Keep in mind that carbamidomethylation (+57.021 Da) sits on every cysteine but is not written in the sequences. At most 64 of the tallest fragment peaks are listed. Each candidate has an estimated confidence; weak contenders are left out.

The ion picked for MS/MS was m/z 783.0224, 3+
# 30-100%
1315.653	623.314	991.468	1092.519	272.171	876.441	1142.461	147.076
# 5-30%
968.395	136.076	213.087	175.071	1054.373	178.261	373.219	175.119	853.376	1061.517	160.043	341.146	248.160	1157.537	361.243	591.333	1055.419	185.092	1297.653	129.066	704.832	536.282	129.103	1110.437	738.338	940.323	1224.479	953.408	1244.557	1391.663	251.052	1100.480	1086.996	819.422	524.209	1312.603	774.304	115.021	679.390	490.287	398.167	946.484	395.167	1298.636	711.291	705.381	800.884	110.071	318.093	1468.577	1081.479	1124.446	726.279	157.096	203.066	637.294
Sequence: SSN(+0.98)DTIEHAADITDGNNTELTK
Est. probability: 0.85
Alternative assignments: n/a
Mods: deamidation on N3
Chemical formula: C94H151N27O43
Monoisotopic mass: 2346.0459 Da
Backbone bonds with an ion: 12 of 21
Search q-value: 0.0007
Source protein: Condensin complex subunit 3 (YCG1, Q06680)
Residues: 937-958
Protein's organism: Saccharomyces cerevisiae
Precursor neutral mass: 2346.045 Da
Interpreted peaks: immonium H 110.07; y1-18 129.10; a2 147.08; b2 175.07; y2 248.16; int. SN(+0.98)D 318.09; y3 361.24; int. HAAD 395.17; y4 490.29; y5 591.33; y6 705.38; y7 819.42; y8 876.44; y9 991.47; y20^2+ 1087.00; y10 1092.52; b11-18 1124.45; b11 1142.46; y13 1391.66

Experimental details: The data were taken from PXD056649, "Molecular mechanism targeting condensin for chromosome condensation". Taxon: Saccharomyces cerevisiae. Experimental condition: material: recombinant full-length Sgo1 with condensin holo-complex; treatment: BS3 crosslinking; extract: gel band, GluC then trypsin digest. Digestion protease: trypsin. Instrument for these spectra: Orbitrap Fusion Lumos.